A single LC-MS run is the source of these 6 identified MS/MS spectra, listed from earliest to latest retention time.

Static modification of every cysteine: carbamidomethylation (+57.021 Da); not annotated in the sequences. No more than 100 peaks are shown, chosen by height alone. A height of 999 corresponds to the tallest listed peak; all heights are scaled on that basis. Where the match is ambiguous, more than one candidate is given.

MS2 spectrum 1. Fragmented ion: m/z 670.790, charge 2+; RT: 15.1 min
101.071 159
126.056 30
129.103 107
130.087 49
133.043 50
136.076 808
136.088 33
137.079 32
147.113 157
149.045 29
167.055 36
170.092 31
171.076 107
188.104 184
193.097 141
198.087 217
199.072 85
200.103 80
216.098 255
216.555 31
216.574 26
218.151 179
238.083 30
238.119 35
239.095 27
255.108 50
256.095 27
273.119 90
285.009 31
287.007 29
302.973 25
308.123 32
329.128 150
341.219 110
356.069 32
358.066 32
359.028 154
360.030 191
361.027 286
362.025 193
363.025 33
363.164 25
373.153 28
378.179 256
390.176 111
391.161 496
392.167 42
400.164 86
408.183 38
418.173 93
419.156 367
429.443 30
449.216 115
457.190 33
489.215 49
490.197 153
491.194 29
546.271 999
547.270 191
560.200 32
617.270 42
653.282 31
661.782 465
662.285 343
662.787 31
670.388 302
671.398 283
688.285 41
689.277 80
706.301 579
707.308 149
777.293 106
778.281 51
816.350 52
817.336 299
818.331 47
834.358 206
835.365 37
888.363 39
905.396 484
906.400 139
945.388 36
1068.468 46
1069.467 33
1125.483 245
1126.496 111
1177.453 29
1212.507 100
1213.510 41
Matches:
#1 QSGYAQCPACAK	secure, 99%
Elemental formula: C54H85N17O19S2
Monoisotopic mass: 1339.5649 Da
Bonds covered: 11 of 11
Protein match: Band 7 domain-containing protein (FRAAL3150, Q0RL11)
Neutral mass: 1339.565 Da
Annotated peaks:
147.113	y1
218.151	y2
378.179	y3
449.216	y4
546.271	y5
706.301	y6
834.358	y7
905.396	y8
1068.468	y9
1125.483	y10
1212.507	y11
216.098	b2
273.119	b3
129.103	y1-H2O
130.087	y1-NH3
689.277	y6-NH3
817.336	y7-NH3
888.363	y8-NH3
198.087	b2-H2O
199.072	b2-NH3
255.108	b3-H2O
256.095	b3-NH3
418.173	b4-H2O
419.156	b4-NH3
490.197	b5-NH3
617.270	b6-H2O
777.293	b7-H2O
778.281	b7-NH3
945.388	b9-H2O
101.071	a1
188.104	a2
661.782	p-H2O^2+
200.103	int AQ
308.123	int SGY
329.128	int CPA
363.164	int YAQ
400.164	int PACA
457.190	int AQCP
133.043	imm(C(cam))
136.076	imm(Y)
137.079	imm(Y) M+1
547.270	y5 M+1
662.285	p-H2O^2+ M+1
662.787	p-H2O^2+ M+2
707.308	y6 M+1
835.365	y7 M+1
906.400	y8 M+1
1069.467	y9 M+1
1126.496	y10 M+1
1213.510	y11 M+1

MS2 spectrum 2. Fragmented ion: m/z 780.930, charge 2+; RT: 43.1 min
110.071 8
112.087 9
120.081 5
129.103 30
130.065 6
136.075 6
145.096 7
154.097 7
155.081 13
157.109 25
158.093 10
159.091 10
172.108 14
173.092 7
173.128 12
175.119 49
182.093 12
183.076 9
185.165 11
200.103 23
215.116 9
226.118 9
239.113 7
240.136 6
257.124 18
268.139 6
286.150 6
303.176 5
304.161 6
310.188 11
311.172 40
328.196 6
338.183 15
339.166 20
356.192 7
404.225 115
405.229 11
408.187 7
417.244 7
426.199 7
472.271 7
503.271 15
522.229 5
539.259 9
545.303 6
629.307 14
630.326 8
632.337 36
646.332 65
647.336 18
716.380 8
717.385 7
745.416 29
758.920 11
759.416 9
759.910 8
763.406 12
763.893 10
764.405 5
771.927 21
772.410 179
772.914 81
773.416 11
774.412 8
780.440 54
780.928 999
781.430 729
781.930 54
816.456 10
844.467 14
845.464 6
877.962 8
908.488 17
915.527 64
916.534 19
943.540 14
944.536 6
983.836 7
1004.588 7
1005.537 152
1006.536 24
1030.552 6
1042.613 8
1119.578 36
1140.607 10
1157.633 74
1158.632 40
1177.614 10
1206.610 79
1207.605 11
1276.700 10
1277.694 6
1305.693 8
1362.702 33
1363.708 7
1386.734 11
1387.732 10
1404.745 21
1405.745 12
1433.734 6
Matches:
#1 RQVFDVVVVDTAGR	secure, 99%
Elemental formula: C68H113N21O21
Monoisotopic mass: 1559.8420 Da
Bonds covered: 12 of 13
Protein match: Signal recognition particle protein (ffh, Q0RDP1)
Neutral mass: 1559.845 Da
Annotated peaks:
175.119	y1
303.176	y3
404.225	y4
816.456	y8
915.527	y9
1030.552	y10
1177.614	y11
1276.700	y12
1404.745	y13
646.332	b5
844.467	b7
943.540	b8
472.271	b8^2+
1042.613	b9
1157.633	b10
1386.734	b13
157.109	y1-H2O
158.093	y1-NH3
215.116	y2-NH3
286.150	y3-NH3
268.139	b2-NH3
629.307	b5-NH3
1140.607	b10-NH3
771.927	p-H2O^2+
772.410	p-NH3^2+
780.928	p^2+
145.096	int TA-CO
155.081	int TA-H2O
173.092	int TA
112.087	imm(R-NH3)
120.081	imm(F)
405.229	y4 M+1
647.336	b5 M+1
772.914	p-NH3^2+ M+1
773.416	p-NH3^2+ M+2
781.430	p^2+ M+1
781.930	p^2+ M+2
845.464	b7 M+1
916.534	y9 M+1
944.536	b8 M+1
1158.632	b10 M+1
1277.694	y12 M+1
1387.732	b13 M+1
1405.745	y13 M+1
Looks chimeric with: QAGVSNPYLSQIER (2+, m/z 781.40): b2 200.103, b3 257.124, y2 304.161, b4 356.192, y3 417.244, y4 545.303, y5 632.337, y6 745.416, y7 908.488, y8 1005.537, y9 1119.578, y10 1206.610, y12 1362.702, y13 1433.734

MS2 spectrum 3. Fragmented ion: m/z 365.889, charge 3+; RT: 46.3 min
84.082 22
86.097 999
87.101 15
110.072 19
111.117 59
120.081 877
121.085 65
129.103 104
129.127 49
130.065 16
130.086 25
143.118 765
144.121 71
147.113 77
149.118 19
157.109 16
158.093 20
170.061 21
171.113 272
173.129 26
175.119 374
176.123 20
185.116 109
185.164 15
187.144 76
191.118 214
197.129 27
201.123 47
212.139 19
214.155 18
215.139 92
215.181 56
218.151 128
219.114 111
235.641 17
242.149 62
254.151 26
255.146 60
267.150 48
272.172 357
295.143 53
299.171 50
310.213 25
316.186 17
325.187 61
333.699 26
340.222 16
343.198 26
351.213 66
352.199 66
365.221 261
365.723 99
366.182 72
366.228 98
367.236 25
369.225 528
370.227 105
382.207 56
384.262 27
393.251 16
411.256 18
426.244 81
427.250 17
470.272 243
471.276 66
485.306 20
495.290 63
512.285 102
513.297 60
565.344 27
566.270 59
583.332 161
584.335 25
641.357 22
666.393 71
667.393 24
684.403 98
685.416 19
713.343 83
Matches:
#1 GLAGITLTPPR	secure, 99%
Elemental formula: C49H86N14O14
Monoisotopic mass: 1094.6448 Da
Bonds covered: 8 of 10
Protein match: Enoyl-CoA hydratase (FRAAL3799, Q0RJ70)
Neutral mass: 1094.645 Da
Annotated peaks:
175.119	y1
272.172	y2
369.225	y3
185.116	y3^2+
470.272	y4
235.641	y4^2+
684.403	y6
171.113	b2
242.149	b3
299.171	b4
157.109	y1-H2O
158.093	y1-NH3
255.146	y2-NH3
351.213	y3-H2O
352.199	y3-NH3
565.344	y5-H2O
666.393	y6-H2O
333.699	y6-H2O^2+
495.290	b6-H2O
143.118	a2
214.155	a3
187.144	int IT-CO
197.129	int IT-H2O
215.139	int IT
316.186	int TLT
343.198	int AGIT
86.097	imm(L/I)
87.101	imm(L/I) M+1
144.121	a2 M+1
176.123	y1 M+1
370.227	y3 M+1
471.276	y4 M+1
667.393	y6-H2O M+1

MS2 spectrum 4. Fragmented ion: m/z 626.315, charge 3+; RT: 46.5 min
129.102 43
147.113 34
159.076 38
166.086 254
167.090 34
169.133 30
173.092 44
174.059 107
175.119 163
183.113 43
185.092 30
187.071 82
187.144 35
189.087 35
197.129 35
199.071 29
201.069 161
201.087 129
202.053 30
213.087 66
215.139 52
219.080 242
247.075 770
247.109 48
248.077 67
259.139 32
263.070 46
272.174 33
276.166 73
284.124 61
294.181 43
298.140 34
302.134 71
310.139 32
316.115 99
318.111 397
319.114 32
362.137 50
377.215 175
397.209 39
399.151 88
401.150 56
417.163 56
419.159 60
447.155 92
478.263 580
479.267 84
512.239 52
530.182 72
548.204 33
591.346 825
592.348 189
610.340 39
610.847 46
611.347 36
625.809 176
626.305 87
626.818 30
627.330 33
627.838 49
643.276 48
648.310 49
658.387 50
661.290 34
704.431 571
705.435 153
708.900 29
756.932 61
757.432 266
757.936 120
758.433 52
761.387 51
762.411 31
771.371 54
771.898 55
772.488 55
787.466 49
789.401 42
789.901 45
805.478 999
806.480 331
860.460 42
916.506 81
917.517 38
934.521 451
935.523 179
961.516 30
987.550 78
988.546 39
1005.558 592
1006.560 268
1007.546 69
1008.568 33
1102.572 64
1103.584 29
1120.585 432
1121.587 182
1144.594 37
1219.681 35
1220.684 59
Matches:
#1 STFPDGKHFVLTAWDR	probable, 90%
Elemental formula: C87H125N23O24
Monoisotopic mass: 1875.9268 Da
Bonds covered: 7 of 15
Protein match: DUF3105 domain-containing protein (FRAAL1258, Q0RRA1)
Neutral mass: 1875.923 Da
Annotated peaks:
175.119	y1
648.310	y5
761.387	y6
860.460	y7
1007.546	y8
1144.594	y9
189.087	b2

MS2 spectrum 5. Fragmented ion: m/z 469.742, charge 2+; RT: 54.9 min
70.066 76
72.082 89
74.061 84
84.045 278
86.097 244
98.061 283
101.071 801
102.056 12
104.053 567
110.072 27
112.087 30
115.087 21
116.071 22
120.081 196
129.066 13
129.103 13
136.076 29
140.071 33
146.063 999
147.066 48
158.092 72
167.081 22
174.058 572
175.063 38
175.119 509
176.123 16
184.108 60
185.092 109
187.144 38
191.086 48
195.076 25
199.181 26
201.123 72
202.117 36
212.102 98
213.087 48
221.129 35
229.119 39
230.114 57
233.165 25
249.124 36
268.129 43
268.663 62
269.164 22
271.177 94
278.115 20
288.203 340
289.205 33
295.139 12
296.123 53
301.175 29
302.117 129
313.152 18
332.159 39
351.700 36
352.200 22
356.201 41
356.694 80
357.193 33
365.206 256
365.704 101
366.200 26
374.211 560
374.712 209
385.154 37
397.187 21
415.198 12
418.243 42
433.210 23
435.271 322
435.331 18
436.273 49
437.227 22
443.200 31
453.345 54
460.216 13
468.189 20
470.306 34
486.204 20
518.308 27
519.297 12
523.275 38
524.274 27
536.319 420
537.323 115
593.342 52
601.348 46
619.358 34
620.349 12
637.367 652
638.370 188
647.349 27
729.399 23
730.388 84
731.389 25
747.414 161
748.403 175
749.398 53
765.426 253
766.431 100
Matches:
#1 [Acetyl]-MQTTFLR	secure, 99%
Elemental formula: C41H67N11O12S
Monoisotopic mass: 937.4691 Da
Bonds covered: 6 of 6
Protein match: ABC transporter ATP-binding protein (FRAAL1581, Q0RQD9)
Neutral mass: 937.469 Da
Annotated peaks:
175.119	y1
288.203	y2
435.271	y3
536.319	y4
268.663	y4^2+
637.367	y5
765.426	y6
174.058	b1
302.117	b2
158.092	y1-NH3
271.177	y2-NH3
418.243	y3-NH3
518.308	y4-H2O
519.297	y4-NH3
619.358	y5-H2O
747.414	y6-H2O
748.403	y6-NH3
374.211	y6-H2O^2+
385.154	b3-H2O
486.204	b4-H2O
146.063	a1
202.117	int QT-CO
212.102	int QT-H2O
221.129	int TF-CO
230.114	int QT
249.124	int TF
74.061	imm(T)
84.045	imm(Q-NH3)
86.097	imm(L/I)
101.071	imm(Q)
104.053	imm(M)
112.087	imm(R-NH3)
120.081	imm(F)
147.066	a1 M+1
175.063	b1 M+1
176.123	y1 M+1
269.164	y4^2+ M+1
289.205	y2 M+1
374.712	y6-H2O^2+ M+1
436.273	y3 M+1
537.323	y4 M+1
638.370	y5 M+1
766.431	y6 M+1

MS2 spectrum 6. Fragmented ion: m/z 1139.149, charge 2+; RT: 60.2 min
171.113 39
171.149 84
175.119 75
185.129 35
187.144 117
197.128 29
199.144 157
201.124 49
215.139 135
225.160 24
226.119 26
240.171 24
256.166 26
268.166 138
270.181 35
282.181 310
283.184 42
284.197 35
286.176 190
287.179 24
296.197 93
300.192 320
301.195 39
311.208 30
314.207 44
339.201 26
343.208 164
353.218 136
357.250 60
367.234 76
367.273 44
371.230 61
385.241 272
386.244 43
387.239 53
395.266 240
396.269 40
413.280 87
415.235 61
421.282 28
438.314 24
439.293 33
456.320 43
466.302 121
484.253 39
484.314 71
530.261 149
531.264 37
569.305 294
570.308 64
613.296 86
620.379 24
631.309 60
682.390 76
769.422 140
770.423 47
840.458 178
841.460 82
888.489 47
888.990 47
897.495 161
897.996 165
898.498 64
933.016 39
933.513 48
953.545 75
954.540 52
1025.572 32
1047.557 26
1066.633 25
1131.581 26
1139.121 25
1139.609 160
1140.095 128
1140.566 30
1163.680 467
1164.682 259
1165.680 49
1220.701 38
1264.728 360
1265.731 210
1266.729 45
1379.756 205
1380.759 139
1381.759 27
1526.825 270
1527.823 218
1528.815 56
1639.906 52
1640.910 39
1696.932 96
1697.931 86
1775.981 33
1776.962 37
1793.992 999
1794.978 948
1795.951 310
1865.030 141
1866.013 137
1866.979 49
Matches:
#1 VVTIAPGLFDTPLLASLPEPAR	secure, 99%
Elemental formula: C106H173N25O30
Monoisotopic mass: 2276.2780 Da
Bonds covered: 18 of 21
Protein match: Oxidoreductase (FRAAL4779, Q0RGG7)
Neutral mass: 2276.283 Da
Annotated peaks:
175.119	y1
343.208	y3
569.305	y5
682.390	y6
769.422	y7
840.458	y8
953.545	y9
1066.633	y10
1163.680	y11
1264.728	y12
1379.756	y13
1526.825	y14
1639.906	y15
1696.932	y16
1793.992	y17
897.495	y17^2+
1865.030	y18
933.016	y18^2+
199.144	b2
300.192	b3
413.280	b4
484.314	b5
1775.981	y17-H2O
1776.962	y17-NH3
888.489	y17-H2O^2+
282.181	b3-H2O
395.266	b4-H2O
466.302	b5-H2O
620.379	b7-H2O
171.149	a2
456.320	a5
171.113	int GL
185.129	int IA
187.144	int TI-CO
197.128	int TI-H2O
201.124	int VT
215.139	int TI
226.119	int APG
268.166	int PGL
286.176	int TIA
296.197	int VTI-H2O
314.207	int VTI
339.201	int IAPG
415.235	int PGLF
530.261	int PGLFD
631.309	int PGLFDT
283.184	b3-H2O M+1
287.179	int TIA M+1
301.195	b3 M+1
396.269	b4-H2O M+1
531.264	int PGLFD M+1
570.308	y5 M+1
770.423	y7 M+1
841.460	y8 M+1
888.990	y17-H2O^2+ M+1
897.996	y17^2+ M+1
898.498	y17^2+ M+2
933.513	y18^2+ M+1
954.540	y9 M+1
1164.682	y11 M+1
1165.680	y11 M+2
1265.731	y12 M+1
1266.729	y12 M+2
1380.759	y13 M+1
1381.759	y13 M+2
1527.823	y14 M+1
1528.815	y14 M+2
1640.910	y15 M+1
1697.931	y16 M+1

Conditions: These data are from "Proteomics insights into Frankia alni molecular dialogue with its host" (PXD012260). Sample origin: Frankia alni ACN14a. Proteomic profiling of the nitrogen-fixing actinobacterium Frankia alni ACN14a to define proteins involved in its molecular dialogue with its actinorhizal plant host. The enzyme used for digestion was trypsin. Tandem mass spectra were obtained on Q Exactive.